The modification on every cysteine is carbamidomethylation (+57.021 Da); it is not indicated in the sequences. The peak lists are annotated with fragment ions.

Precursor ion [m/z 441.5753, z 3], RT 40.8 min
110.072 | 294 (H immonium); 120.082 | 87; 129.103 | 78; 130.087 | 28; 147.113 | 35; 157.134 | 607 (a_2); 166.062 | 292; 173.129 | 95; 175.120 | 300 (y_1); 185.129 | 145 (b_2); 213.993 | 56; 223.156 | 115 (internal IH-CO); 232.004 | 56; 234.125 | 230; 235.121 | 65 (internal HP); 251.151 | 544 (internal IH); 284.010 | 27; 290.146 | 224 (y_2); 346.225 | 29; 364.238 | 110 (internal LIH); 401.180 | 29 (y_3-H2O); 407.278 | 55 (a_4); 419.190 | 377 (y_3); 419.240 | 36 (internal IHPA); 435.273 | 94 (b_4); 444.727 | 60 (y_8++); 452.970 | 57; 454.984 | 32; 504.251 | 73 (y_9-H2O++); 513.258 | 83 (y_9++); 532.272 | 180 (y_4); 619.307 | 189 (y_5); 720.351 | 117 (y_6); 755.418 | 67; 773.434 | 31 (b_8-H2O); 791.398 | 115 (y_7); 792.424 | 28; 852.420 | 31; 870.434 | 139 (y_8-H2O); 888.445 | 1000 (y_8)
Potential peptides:
  ALIHPATSLEDR | firm, 99%
Monoisotopic mass: 1321.6990 Da; Cleavages seen: 10 of 11; Protein: Protein Smaug homolog 1 (SAMD4A, Q9UPU9); Species: Homo sapiens; Residues the ladder does not order: A1-L2

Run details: Species of origin: Homo sapiens. The spectra were recorded with HCD fragmentation.